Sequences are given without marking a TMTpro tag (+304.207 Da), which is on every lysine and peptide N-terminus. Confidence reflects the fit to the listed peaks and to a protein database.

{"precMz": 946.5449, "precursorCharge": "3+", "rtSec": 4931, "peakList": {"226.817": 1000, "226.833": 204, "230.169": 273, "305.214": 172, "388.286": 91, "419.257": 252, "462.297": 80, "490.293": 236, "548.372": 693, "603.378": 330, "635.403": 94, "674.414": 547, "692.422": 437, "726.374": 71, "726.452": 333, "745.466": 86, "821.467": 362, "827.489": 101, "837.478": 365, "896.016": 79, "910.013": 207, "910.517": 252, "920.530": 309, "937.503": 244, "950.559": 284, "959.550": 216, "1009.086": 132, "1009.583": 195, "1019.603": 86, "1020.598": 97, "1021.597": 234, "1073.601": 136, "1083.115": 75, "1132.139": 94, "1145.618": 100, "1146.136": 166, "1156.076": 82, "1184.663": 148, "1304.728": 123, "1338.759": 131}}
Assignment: NALAYLAYSDKVVEGSPK
Estimated probability: 0.99
Elemental formula: C111[13C]21H212N24[15N]6O37
Precursor mass error: -1.0 ppm
Matched intensity: 69%
Backbone bonds with an ion: 15 of 17
Neutral mass: 2836.613 Da
Order not fixed by the main ion series: S9-D10, P17-K18
Explained peaks:
mz,ion
305.21,intact tag
419.26,b1
462.30,a2
490.29,b2
548.37,y2
603.38,b3
635.40,y3
674.41,b4
692.42,y4
726.45,y8^2
821.47,y5
827.49,y10^2
837.48,b5
910.01,b11^2
910.52,b11^2 isotope
920.53,y6
950.56,b6
959.55,b12^2
1009.09,b13^2
1009.58,b13^2 isotope
1019.60,y7
1021.60,b7
1073.60,b14^2
1145.62,b16^2
1184.66,b8

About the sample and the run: The sample was digested using trypsin. The instrument in this experiment was Orbitrap Fusion Lumos.